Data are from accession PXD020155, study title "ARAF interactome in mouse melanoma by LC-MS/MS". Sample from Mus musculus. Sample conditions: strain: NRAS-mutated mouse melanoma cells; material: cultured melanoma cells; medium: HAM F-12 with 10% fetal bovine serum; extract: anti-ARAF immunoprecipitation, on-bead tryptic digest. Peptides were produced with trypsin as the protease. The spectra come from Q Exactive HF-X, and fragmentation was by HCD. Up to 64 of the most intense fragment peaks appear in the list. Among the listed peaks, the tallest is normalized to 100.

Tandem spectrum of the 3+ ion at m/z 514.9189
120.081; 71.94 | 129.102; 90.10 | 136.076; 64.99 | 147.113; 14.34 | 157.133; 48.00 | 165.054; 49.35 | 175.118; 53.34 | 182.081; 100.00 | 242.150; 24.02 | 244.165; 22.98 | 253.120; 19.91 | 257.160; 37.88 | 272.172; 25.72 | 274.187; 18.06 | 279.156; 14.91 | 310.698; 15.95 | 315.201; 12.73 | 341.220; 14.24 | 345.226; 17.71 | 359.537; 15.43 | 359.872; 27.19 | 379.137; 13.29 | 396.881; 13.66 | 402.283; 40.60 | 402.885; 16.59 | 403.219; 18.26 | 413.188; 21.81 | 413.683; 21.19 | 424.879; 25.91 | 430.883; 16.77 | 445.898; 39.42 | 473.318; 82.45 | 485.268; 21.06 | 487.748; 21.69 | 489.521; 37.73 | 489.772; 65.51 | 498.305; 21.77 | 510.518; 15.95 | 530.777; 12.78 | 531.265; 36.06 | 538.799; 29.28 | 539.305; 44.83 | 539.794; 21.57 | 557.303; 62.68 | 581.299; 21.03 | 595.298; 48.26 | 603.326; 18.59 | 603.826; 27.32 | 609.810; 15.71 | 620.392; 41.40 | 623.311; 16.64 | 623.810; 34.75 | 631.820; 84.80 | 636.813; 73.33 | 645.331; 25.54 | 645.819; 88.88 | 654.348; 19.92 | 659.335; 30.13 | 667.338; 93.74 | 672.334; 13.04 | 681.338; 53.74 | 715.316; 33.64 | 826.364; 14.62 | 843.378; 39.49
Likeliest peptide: RGGYRQQQSQTAY
Match probability: 0.99
PTMs: none | Chemical formula: C64H99N23O22 | Mass error: +0.9 ppm | Bonds covered: 5 of 12 | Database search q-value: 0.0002 | Taxon: Mus musculus | Measured neutral mass: 1541.735 Da | Residues whose order the peaks leave open: R1-Q8
Peak labels: 182.081 -> y1; 645.819 -> b11(2+); 136.076 -> Imm-Y; 681.338 -> b12(2+); 595.298 -> b10(2+); 531.265 -> b9(2+); 487.748 -> b8(2+); 253.120 -> y2; 672.334 -> b12-18(2+)